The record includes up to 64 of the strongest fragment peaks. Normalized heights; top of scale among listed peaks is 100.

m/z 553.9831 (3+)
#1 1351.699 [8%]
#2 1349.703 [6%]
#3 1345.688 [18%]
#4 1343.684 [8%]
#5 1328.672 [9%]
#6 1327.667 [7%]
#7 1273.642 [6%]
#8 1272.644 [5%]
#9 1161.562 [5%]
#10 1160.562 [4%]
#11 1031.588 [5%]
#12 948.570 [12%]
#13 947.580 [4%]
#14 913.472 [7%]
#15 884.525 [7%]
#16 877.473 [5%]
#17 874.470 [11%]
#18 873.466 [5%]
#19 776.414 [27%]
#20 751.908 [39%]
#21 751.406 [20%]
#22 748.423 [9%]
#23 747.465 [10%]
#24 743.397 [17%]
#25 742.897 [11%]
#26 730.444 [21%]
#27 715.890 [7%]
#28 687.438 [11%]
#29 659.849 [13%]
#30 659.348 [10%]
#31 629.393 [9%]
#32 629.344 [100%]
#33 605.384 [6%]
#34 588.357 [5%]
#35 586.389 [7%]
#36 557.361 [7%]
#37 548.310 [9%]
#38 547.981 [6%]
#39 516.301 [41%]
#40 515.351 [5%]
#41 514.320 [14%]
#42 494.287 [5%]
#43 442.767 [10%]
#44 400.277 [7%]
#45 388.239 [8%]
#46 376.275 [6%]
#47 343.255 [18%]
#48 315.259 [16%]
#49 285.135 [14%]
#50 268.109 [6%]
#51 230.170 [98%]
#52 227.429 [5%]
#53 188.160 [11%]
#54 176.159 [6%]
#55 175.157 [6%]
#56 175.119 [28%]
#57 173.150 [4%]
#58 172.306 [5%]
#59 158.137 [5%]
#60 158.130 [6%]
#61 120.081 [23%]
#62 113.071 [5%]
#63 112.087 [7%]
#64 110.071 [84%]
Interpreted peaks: 175.12 y1 +R, 747.47 y4 +TNK[TMT6plex], 884.53 y5 +H, 442.77 y5^2, 1031.59 y6 +F, 516.30 y6^2, 659.35 y9^2 +GND, 343.26 b1 +[TMT6plex]-L, 400.28 b2 +G, 514.32 b3 +N, 629.34 b4 +D, 776.41 b5 +F, 913.47 b6 +H, 515.35 y2-NH3, 629.39 y3-NH3, 730.44 y4-NH3, 315.26 a1, 748.42 a5, 547.98 precursor-H2O^3, 548.31 precursor-NH3^3, 285.14 internal FH, 110.07 immonium H, 112.09 immonium R-NH3, 120.08 immonium F, 230.17 tag ion, 659.85 y9^2 M+1
Peptide call: [TMT6plex]-LGNDFHTNK[TMT6plex]R, 99%
PTMs: a TMT 6/10/11-plex tag on the N-terminus and a TMT 6/10/11-plex tag on K9
Formula: C67[13C]8H120N20[15N]2O20
Calculated mass: 1658.9258 Da
Cleavages seen: 7 of 9
Measured neutral mass: 1658.927 Da
Residues the ladder does not order: T7-K9

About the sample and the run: Sample origin: Homo sapiens. Recorded for this sample: strain: HUDEP2; material: cells; mixed conditions: wild type and HBB knockout. Protease used: trypsin. Mass spectrometer LTQ Orbitrap, fragmentation HCD.